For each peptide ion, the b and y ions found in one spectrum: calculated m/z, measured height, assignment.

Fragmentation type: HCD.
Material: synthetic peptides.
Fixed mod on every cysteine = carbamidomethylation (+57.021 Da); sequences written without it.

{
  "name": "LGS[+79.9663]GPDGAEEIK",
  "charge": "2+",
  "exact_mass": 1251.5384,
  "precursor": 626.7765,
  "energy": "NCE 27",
  "productMz": [147.113, 171.113, 260.197, 338.111, 389.239, 429.714, 458.225, 518.282, 570.234, 589.319, 607.212, 646.341, 761.368, 858.420, 915.442, 993.356, 1082.440, 1139.462],
  "rel_int": [5400, 3101, 5698, 4299, 1801, 4199, 1400, 3000, 800, 1600, 2000, 9199, 2700, 10000, 8198, 1000, 2400, 2800],
  "annotation": ["y1", "b2", "y2", "b3", "y3", "y8++", "y9++", "y4", "y11++", "y5", "b6", "y6", "y7", "y8", "y9", "b10", "y10", "y11"]
}

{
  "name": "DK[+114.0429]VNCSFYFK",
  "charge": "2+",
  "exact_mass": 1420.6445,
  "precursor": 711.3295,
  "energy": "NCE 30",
  "productMz": [147.113, 294.181, 358.172, 457.245, 571.283, 604.313, 653.816, 691.345, 731.314, 818.346, 851.376, 965.419, 1064.487, 1128.478, 1275.546],
  "rel_int": [2000, 3601, 2900, 5498, 300, 1100, 1400, 1801, 300, 200, 2400, 10000, 9800, 400, 200],
  "annotation": ["y1", "y2", "b2", "y3", "b4", "y4", "y9++", "y5", "b5", "b6", "y6", "y7", "y8", "b8", "b9"]
}

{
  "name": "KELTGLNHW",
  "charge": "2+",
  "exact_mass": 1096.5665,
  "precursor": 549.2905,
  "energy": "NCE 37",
  "productMz": [205.097, 258.145, 342.156, 371.229, 447.246, 456.199, 472.277, 529.298, 569.283, 626.305, 642.382, 727.352, 756.425, 840.436, 893.484, 969.479],
  "rel_int": [1923, 2115, 10000, 1731, 385, 2885, 385, 577, 769, 3653, 1346, 4423, 2308, 4615, 961, 3077],
  "annotation": ["y1", "b2", "y2", "b3", "b8++", "y3", "b4", "b5", "y4", "y5", "b6", "y6", "b7", "y7", "b8", "y8"]
}

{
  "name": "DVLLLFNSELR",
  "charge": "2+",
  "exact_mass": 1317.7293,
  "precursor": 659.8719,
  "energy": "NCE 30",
  "productMz": [175.119, 215.103, 288.203, 328.187, 417.246, 441.271, 504.278, 554.355, 618.321, 765.389, 878.473, 991.557, 1104.641],
  "rel_int": [800, 4900, 900, 7202, 300, 2500, 800, 300, 2500, 8901, 10000, 4800, 1600],
  "annotation": ["y1", "b2", "y2", "b3", "y3", "b4", "y4", "b5", "y5", "y6", "y7", "y8", "y9"]
}

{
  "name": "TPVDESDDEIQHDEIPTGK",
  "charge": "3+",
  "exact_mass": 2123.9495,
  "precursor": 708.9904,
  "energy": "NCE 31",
  "productMz": [147.113, 199.108, 204.134, 298.176, 305.182, 402.235, 413.203, 448.727, 512.757, 515.319, 542.246, 569.299, 633.820, 644.361, 691.333, 741.305, 744.305, 748.847, 759.388, 792.363, 805.826, 856.884, 859.332, 862.368, 896.447, 914.398, 963.932, 988.374, 1012.458, 1024.506, 1137.590, 1583.718],
  "rel_int": [1500, 3101, 2800, 1500, 1400, 10000, 1300, 1300, 200, 800, 600, 400, 500, 500, 1400, 400, 200, 500, 1200, 1300, 1500, 1100, 400, 400, 2200, 4199, 1899, 600, 500, 900, 400, 200],
  "annotation": ["y1", "b2", "y2", "b3", "y3", "y4", "b4", "y8++", "y9++", "y5", "b5", "y10++", "y11++", "y6", "y12++", "b13++", "b7", "y13++", "y7", "y14++", "b14++", "y15++", "b8", "b15++", "y8", "y16++", "y17++", "b9", "y18++", "y9", "y10", "y14"]
}

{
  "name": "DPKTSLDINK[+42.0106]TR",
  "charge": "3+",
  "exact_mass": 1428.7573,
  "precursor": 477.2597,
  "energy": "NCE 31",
  "productMz": [175.119, 213.087, 276.167, 280.661, 321.676, 337.203, 341.182, 379.190, 442.230, 446.272, 529.262, 545.299, 560.315, 642.346, 673.399, 757.373, 788.426, 870.457],
  "rel_int": [1000, 100, 2500, 300, 600, 200, 800, 600, 600, 3601, 1200, 1100, 10000, 5298, 2100, 3501, 1400, 300],
  "annotation": ["y1", "b2", "y2", "y4++", "b6++", "y5++", "b3", "b7++", "b4", "y3", "b5", "y9++", "y4", "b6", "y5", "b7", "y6", "b8"]
}